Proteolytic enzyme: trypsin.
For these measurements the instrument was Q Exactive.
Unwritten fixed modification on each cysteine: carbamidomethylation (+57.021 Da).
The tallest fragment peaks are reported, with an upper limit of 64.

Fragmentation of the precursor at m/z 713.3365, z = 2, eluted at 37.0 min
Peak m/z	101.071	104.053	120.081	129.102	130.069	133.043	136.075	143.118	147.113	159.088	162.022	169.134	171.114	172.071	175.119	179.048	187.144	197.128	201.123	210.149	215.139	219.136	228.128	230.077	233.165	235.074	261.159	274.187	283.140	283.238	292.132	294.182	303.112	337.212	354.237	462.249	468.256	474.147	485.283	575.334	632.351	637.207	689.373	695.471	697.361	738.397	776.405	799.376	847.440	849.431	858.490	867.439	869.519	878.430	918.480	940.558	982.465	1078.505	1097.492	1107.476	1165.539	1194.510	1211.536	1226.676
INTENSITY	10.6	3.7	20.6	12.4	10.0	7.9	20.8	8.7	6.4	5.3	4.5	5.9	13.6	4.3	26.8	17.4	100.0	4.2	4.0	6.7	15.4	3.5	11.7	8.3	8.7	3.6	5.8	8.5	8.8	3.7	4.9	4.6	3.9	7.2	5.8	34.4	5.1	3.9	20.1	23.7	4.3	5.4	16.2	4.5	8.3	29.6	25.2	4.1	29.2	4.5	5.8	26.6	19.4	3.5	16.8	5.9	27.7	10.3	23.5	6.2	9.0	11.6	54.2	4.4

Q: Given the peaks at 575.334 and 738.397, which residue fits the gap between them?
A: The peaks are 163.063 apart, matching tyrosine (Y) with residue mass 163.063.

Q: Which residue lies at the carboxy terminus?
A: R, that is, arginine.

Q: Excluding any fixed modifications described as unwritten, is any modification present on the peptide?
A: Nope.

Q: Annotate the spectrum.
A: [(104.053, "immonium M"), (136.075, "immonium Y"), (143.118, "int. IG-CO"), (171.114, "int. IG"), (175.119, "y1"), (187.144, "a2"), (197.128, "b2-H2O"), (215.139, "b2"), (230.077, "int. ND"), (274.187, "y2"), (462.249, "y4"), (474.147, "int. NDDE"), (575.334, "y5"), (738.397, "y6"), (849.431, "y7-H2O"), (867.439, "y7"), (982.465, "y8"), (1097.492, "y9"), (1194.510, "y10-NH3"), (1211.536, "y10")]

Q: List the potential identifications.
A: TLNDDEYIGMVR
Confidence in the match: almost certain, 99%

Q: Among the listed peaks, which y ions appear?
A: y1, y2, y4, y5, y6, y7, y8, y9 and y10.

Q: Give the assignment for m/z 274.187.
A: The ion y2 gives the peak at m/z 274.187; it corresponds to the last 2 residues (VR), charge 1+.

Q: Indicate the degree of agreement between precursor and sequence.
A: With a calculated m/z of 713.3376, the error comes to -1.5 ppm.